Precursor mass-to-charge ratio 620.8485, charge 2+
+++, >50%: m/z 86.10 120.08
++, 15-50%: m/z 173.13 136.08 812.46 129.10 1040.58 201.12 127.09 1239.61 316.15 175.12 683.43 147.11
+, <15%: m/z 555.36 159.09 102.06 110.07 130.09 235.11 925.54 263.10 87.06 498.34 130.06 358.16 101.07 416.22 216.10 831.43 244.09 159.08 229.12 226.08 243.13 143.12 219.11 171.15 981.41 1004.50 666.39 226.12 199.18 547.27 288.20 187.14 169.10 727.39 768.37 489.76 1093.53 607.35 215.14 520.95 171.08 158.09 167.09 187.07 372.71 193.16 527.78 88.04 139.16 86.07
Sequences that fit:
- SLDLEQGPLLR (confidence 0.99)
Mods: none | Elemental formula: C54H93N15O18 | Theoretical neutral mass: 1239.6823 Da | Precursor mass error: +0.1 ppm | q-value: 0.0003 | Measured neutral mass: 1239.682 Da | Residues the ladder does not order: S1-L2, P8-L9
Fragment assignments: Imm-L/I 86.10 | Imm-D 88.04 | Imm-Q 101.07 | Imm-E 102.06 | y1-NH3 158.09 | a2 173.13 | y1 175.12 | b2 201.12 | int(LE-CO) 215.14 | int(LD) 229.12 | int(LE) 243.13 | y2 288.20 | b3 316.15 | int(DLE) 358.16 | y4 498.34 | y5 555.36 | y6 683.43 | y7 812.46 | y8 925.54 | y9 1040.58

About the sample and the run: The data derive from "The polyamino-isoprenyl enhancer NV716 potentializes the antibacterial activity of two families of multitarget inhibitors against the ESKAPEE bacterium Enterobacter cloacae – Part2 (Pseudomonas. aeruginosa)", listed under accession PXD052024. The sample comes from Pseudomonas aeruginosa BWHPSA046. Recorded for this sample: strain: PAO1; material: total cell lysate; extract: streptavidin enrichment of desthiobiotin-clicked proteins. The protease used was trypsin. Instrument | Q Exactive Plus. These are deconvoluted peaks, so an ion of higher charge, the precursor included, can appear at its 1+ m/z.